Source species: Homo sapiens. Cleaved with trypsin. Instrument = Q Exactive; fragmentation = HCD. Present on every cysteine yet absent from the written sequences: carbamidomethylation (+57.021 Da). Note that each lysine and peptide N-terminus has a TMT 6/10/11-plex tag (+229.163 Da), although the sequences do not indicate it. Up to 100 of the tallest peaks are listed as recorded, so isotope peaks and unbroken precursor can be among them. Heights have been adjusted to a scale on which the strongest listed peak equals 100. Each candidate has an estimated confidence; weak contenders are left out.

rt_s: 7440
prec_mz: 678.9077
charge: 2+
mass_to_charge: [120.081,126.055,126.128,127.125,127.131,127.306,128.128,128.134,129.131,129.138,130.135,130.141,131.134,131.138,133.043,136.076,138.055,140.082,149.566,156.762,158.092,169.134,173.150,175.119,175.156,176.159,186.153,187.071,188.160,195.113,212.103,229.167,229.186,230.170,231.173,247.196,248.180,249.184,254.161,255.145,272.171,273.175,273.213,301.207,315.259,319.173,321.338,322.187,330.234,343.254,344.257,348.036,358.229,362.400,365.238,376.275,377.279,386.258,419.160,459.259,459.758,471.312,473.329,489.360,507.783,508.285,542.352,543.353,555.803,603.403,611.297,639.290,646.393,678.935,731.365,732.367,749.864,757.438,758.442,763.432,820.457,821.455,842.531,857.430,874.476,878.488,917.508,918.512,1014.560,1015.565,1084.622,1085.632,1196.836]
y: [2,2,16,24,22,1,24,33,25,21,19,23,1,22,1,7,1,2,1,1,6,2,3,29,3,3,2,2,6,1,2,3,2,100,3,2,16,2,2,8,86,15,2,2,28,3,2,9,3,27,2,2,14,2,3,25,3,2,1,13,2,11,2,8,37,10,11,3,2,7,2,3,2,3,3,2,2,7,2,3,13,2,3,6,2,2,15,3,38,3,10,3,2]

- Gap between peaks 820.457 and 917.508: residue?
  For a gap of 97.051, the match is proline (P), with residue mass 97.053.

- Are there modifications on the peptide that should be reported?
  No, none.

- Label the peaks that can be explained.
  126.128 is tag reporter, 127.125 is tag reporter, 127.131 is tag reporter, 128.128 is tag reporter, 128.134 is tag reporter, 129.131 is tag reporter, 129.138 is tag reporter, 130.135 is tag reporter, 130.141 is tag reporter, 131.134 is tag reporter, 131.138 is tag reporter, 133.043 is imm C(cam), 230.170 is whole tag, 231.173 is whole tag isotope, 315.259 is a1, 343.254 is b1, 344.257 is b1 isotope, 376.275 is y1, 377.279 is y1 isotope, 459.259 is y6++, 459.758 is y6++ isotope, 489.360 is y2, 507.783 is y7++, 508.285 is y7++ isotope, 603.403 is y3, 639.290 is internal PPGCNL, 763.432 is y4, 820.457 is y5, 821.455 is y5 isotope, 917.508 is y6, 918.512 is y6 isotope, 1014.560 is y7, 1015.565 is y7 isotope

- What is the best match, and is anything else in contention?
  1. IPPGCNLK (99%)